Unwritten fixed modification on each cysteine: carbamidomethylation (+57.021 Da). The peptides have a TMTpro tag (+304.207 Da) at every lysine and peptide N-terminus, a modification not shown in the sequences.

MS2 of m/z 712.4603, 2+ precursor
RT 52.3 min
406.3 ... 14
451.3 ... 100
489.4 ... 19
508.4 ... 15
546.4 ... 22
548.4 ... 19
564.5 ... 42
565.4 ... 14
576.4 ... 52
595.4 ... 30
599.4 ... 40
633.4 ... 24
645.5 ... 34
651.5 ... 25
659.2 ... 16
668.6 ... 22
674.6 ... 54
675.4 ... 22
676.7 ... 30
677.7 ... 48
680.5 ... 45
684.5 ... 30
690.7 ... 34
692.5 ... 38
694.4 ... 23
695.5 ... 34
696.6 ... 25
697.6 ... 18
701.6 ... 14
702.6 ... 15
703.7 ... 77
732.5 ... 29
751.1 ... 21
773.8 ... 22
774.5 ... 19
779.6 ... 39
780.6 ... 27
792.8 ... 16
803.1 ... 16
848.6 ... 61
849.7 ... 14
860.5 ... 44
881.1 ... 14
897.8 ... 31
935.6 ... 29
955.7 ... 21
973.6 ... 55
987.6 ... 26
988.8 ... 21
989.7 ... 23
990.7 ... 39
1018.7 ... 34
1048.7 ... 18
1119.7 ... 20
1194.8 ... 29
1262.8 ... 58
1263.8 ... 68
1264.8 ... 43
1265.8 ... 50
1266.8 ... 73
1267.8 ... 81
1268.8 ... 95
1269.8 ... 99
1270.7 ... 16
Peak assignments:
y1	451.3
b2	489.4
b3	546.4
y2	564.5
y2 13C	565.4
b4	645.5
y3	651.5
b5	702.6
parent-H2O++	703.7
y5	779.6
b7	860.5
y7	935.6
b8-H2O	955.7
b8	973.6
y8	1048.7
What it could be: {"ALGVGASIK": "98%"}
Mods: only the fixed ones
Elemental formula: C52[13C]14H116N12[15N]4O17
Calculated mass: 1422.9055 Da
Taxon: Homo sapiens
Precursor neutral mass: 1422.906 Da
Peptide ends: one end was not made by the enzyme

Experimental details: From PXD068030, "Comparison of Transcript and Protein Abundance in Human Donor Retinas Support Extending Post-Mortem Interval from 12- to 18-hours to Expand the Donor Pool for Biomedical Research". The sample was sourced from Homo sapiens. Sample conditions: material: retina (macular punch inferior to fovea); mixed in multiplex: post-mortem interval 12 h and 18 h, 7 donors; fraction: high pH fraction 31% acetonitrile. Protein digestion was performed with trypsin. Recorded with CID fragmentation (instrument: Orbitrap Eclipse). The fragment scans are low resolution (about ±0.5 m/z).